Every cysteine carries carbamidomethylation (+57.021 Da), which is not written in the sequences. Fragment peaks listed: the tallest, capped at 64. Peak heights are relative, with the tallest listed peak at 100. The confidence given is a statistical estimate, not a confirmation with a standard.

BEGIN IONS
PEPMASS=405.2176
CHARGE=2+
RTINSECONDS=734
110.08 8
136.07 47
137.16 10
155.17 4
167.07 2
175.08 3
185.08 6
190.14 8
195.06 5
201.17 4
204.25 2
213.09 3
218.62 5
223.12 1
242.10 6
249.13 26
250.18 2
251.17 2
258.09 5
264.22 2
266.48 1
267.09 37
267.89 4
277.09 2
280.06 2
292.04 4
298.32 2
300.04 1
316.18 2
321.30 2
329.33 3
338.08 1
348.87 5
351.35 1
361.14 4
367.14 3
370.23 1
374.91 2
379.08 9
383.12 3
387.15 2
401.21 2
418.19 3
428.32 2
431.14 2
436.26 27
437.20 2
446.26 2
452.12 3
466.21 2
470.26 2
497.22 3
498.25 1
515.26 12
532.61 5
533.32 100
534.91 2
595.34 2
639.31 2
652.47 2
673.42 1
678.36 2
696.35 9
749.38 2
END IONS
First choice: IYPGHGR[Label:13C(6)15N(4)], probability 99%
Formula: C30[13C]6H54N8[15N]4O9
Monoisotopic mass: 808.4219 Da
Error: -1.6 ppm
Matched intensity: 71%
Bond coverage: 6 of 6
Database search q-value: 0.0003
Source protein: Large ribosomal subunit protein eL24 (RPL24, P83731)
Residues: 13-19
Protein's organism: Homo sapiens
Measured neutral mass: 808.421 Da
Residues whose order the peaks leave open: none
Peak assignments:
y5	533.32
Y immonium	136.07
y5(2+)	267.09
y4	436.26
a2	249.13
y5-H2O	515.26
y6	696.35
y3	379.08
H immonium	110.08
y2	242.10
y1	185.08
y4(2+)	218.62
y3-H2O	361.14
y4-H2O	418.19
b2	277.09
y6-H2O	678.36
y4 iso1	437.20

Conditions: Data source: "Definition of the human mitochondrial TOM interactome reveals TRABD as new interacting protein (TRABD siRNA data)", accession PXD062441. This sample is of Homo sapiens origin. Digestion enzyme: trypsin. Instrument: Orbitrap Ascend, HCD. Fragment masses are of low resolution, good to about 0.5 m/z.